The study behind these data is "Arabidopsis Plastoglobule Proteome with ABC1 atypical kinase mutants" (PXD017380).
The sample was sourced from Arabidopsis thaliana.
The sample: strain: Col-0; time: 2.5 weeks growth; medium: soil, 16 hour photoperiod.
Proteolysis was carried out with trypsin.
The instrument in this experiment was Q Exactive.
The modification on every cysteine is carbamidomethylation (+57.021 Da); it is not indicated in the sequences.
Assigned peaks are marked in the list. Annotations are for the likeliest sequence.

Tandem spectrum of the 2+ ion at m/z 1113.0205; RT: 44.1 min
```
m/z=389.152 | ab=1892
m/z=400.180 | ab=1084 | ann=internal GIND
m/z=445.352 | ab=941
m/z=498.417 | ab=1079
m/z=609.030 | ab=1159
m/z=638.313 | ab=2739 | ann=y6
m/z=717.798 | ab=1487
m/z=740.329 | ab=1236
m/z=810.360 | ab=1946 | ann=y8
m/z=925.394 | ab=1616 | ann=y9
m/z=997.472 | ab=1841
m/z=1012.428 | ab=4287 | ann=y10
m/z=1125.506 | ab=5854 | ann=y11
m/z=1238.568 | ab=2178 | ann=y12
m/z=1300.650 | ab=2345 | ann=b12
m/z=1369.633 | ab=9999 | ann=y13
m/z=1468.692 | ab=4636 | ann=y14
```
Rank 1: DLGINDEVMLLSDGN(deam)GEFTGK
Chance of being right: 90%
Other possibilities: -
Theoretical neutral mass: 2224.0205 Da
Intensity explained: 79%
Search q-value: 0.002
Protein: Peroxiredoxin-2E, chloroplastic (PRXIIE, Q949U7)
Residues: 161-181
Precursor neutral mass: 2224.026 Da
Order not fixed by the main ion series: D1-E7, G14-N15, G16-K21